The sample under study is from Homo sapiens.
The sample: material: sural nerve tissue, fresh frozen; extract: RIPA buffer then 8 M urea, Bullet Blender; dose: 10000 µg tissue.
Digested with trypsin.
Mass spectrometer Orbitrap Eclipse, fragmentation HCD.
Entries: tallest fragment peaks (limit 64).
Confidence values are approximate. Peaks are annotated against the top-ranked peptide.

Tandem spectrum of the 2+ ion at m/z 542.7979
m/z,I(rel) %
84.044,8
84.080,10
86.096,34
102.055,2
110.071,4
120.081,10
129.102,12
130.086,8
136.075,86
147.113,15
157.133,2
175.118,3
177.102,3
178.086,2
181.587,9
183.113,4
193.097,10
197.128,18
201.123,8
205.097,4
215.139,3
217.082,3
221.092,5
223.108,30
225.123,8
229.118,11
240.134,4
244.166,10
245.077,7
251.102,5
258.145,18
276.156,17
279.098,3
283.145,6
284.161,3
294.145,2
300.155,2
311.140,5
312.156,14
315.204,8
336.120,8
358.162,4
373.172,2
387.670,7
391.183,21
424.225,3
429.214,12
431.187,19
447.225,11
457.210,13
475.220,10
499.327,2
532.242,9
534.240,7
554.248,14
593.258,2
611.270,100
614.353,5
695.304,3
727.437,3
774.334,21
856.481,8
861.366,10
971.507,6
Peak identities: 147.113 is y1 +K, 244.166 is y2 +P, 315.204 is y3 +A, 499.327 is y5 +AI, 614.353 is y6 +D, 727.437 is y7 +L, 856.481 is y8 +E, 971.507 is y9 +D, 229.118 is b2 +ID, 358.162 is b3 +E, 129.102 is y1-H2O, 130.086 is y1-NH3, 201.123 is a2, 84.044 is imm(E-H2O), 84.080 is imm(K-NH3), 86.096 is imm(L/I), 102.055 is imm(E)
Candidate: IDELDAIAPK [0.98]
Modifications: none; Monoisotopic mass: 1083.5812 Da; Backbone bonds with an ion: 8 of 9; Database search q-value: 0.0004; Taxon: Homo sapiens; Measured neutral mass: 1083.581 Da; Termini: one end was not made by the enzyme; Order taken from the database: A6-I7